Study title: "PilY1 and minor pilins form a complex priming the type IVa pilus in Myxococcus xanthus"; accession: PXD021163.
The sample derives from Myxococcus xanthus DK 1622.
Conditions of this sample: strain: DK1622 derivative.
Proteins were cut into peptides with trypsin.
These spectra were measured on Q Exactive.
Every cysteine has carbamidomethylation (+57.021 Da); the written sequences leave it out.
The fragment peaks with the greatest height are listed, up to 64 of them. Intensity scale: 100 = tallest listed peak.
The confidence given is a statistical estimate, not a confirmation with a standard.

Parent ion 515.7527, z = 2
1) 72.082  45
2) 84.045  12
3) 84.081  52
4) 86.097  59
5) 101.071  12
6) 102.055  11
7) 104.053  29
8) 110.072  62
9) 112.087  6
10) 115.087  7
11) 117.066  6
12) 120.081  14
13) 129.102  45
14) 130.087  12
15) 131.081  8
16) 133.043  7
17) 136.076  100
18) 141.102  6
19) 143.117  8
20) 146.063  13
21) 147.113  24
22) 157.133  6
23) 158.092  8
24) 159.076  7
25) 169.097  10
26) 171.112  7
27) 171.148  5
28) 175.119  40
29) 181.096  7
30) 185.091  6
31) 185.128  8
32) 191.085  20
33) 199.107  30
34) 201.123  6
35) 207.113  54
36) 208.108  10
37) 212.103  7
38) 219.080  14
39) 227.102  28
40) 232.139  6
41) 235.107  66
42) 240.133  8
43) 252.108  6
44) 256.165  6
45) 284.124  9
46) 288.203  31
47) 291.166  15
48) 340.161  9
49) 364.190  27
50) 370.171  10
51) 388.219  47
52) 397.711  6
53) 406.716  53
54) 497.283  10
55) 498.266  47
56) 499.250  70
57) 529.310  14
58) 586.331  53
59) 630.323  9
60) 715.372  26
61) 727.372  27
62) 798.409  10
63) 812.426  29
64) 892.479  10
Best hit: MSPEGPLSGR, high, 99%
Modified residues: none; Precursor mass error: -0.5 ppm; Explained intensity: 28%; Bond coverage: 6 of 9; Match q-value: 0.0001; Protein: Response regulator/GGDEF/GAF domain protein (MXAN_5053, Q1D2B5); Residues: 205-214; Organism: Myxococcus xanthus
Labelled peaks:
Imm-E-H2O 84.045
Imm-L/I 86.097
Imm-E 102.055
Imm-M 104.053
Imm-R-NH3 112.087
y_1-NH3+ 158.092
y_1+ 175.119
a_2+ 191.085
b_2+ 219.080
y_2+ 232.139
internal-PEG 284.124
y_8-H2O++ 397.711
y_8++ 406.716
y_5+ 529.310
y_6+ 586.331
y_7+ 715.372
y_8+ 812.426